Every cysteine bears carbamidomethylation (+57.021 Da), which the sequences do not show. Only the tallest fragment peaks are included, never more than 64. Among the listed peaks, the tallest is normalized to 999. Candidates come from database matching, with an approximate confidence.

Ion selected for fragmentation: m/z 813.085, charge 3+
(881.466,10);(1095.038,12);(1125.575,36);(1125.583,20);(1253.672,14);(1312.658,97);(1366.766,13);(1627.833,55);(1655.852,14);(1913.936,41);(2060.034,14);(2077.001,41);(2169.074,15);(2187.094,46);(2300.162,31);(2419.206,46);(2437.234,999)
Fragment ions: 881.47 [y7], 1125.58 [y9 +PF], 1253.67 [y10 +K], 1366.77 [y11 +L], 2187.09 [y17], 2300.16 [y18 +L], 1312.66 [b10], 1655.85 [b13 +PFV], 1913.94 [b15 +EE], 2077.00 [b16 +Y], 2169.07 [y17-H2O], 2437.23 [precursor]
Potential peptides:
1) HLQEYRDELKPFVEEYLTK | 0.99
PTMs: none
Molecular formula: C112H169N27O34
Measured neutral mass: 2436.233 Da

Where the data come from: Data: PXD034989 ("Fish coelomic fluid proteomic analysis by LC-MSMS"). Proteins were proteolysed with trypsin. Tandem mass spectra were obtained on timsTOF Pro.